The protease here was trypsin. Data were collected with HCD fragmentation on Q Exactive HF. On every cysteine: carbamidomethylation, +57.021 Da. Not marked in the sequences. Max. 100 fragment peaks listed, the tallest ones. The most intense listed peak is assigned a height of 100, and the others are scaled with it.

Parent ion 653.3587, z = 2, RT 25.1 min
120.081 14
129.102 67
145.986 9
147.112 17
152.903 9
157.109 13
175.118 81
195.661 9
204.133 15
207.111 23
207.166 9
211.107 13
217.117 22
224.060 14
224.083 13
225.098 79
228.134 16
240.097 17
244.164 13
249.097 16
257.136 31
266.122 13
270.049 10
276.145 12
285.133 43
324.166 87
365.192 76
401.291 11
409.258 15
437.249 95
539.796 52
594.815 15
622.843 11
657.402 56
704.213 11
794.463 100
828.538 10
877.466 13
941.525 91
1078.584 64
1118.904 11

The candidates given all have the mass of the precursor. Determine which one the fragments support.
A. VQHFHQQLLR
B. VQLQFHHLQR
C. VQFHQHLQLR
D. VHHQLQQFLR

Answer A: VQHFHQQLLR. The number of matched b and y ions is 9 for A, 4 for B, 5 for C and 1 for D.

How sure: 99%
Assigned peaks: {"175.118": "y_1", "401.291": "y_3", "657.402": "y_5", "794.463": "y_6", "941.525": "y_7", "1078.584": "y_8", "539.796": "y_8++", "228.134": "b_2", "365.192": "b_3", "157.109": "y_1-H2O", "211.107": "b_2-NH3", "257.136": "HF-CO internal", "266.122": "QH internal", "285.133": "HF internal", "120.081": "imm F"}